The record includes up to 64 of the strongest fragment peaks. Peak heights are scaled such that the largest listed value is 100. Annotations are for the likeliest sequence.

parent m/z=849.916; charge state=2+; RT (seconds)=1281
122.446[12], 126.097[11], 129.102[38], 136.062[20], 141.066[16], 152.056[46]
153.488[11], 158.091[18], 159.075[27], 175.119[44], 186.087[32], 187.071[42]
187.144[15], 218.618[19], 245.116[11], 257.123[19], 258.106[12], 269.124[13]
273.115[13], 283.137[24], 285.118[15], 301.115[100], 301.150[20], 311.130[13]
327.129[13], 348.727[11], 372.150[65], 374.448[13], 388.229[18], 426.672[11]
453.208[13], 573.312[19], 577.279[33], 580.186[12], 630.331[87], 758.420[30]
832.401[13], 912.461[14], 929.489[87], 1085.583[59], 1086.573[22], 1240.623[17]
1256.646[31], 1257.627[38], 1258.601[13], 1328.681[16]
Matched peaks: {"y1 +R": 175.119, "y3 +NV": 388.229, "y5 +NA": 573.312, "y6 +G": 630.331, "y7 +K": 758.420, "y9 +GN": 929.489, "y11 +GV": 1085.583, "y13 +GN": 1256.646, "b2 +DA": 187.071, "b3 +N": 301.115, "b4 +A": 372.150, "y1-NH3": 158.091, "y9-NH3": 912.461, "a2": 159.075, "a3": 273.115, "int AN": 186.087, "int ANA": 257.123}
Best match: DANAAGNGVGNKGNANVR (very strong)
Mods: none | Calculated monoisotopic mass: 1697.8194 Da | Source protein: Hydrophobin (ALT_6773, A0AAN5YI07) | Location: 23-40 | Termini: one end was not made by the enzyme

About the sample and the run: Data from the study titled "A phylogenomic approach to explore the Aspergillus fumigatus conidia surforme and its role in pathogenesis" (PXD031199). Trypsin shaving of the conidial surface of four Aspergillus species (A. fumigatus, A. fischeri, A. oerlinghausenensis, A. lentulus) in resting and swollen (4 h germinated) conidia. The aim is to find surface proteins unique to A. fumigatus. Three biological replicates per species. Sample conditions: material: conidial surface peptides (trypsin shaving); medium: potato dextrose agar. The protease here was trypsin. Mass spectrometer used: Q Exactive HF.